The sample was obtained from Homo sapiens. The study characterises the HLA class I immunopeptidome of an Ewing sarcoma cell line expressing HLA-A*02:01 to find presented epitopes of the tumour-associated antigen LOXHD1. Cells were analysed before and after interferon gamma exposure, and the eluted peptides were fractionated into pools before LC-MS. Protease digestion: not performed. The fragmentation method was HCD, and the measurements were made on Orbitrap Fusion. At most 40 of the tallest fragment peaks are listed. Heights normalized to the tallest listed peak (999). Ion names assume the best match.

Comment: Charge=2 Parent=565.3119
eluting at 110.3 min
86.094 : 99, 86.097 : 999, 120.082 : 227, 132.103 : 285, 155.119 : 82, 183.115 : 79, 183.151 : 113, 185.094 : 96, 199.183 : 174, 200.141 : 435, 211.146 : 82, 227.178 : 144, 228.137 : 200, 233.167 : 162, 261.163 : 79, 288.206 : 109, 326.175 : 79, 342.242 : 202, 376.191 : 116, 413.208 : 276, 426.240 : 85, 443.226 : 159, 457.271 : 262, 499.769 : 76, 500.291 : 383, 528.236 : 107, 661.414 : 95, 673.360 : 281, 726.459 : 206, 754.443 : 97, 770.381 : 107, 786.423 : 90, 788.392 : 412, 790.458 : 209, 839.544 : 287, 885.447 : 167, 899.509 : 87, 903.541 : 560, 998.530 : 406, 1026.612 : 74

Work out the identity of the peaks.
132.10: y1 +L | 342.24: y3 +PL | 457.27: y4 +D | 754.44: y7 +PSL | 261.16: b2 +FL | 376.19: b3 +D | 673.36: b6 +PSL | 788.39: b7 +D | 885.45: b8 +P | 998.53: b9 +L | 227.18: y2-H2O | 770.38: b7-H2O | 233.17: a2 | 183.15: int(PL-CO) | 185.09: int(PS) | 211.15: int(PL) | 326.18: int(LDP) | 413.21: int(LDPS) | 86.10: imm L/I | 120.08: imm F

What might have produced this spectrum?
FLDPSLDPLL
How sure: high

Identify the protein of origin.
Histone-lysine N-methyltransferase 2C (KMT2C, Q8NEZ4), residues 1403 to 1412.

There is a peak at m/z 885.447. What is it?
The ion observed at m/z 885.447 is b8. It represents the first 8 residues (FLDPSLDP), charge 1+.

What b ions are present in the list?
b2, b3, b6, b7, b8 and b9.

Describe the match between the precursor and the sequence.
Compared with the calculated m/z (565.3106), the error amounts to +2.3 ppm.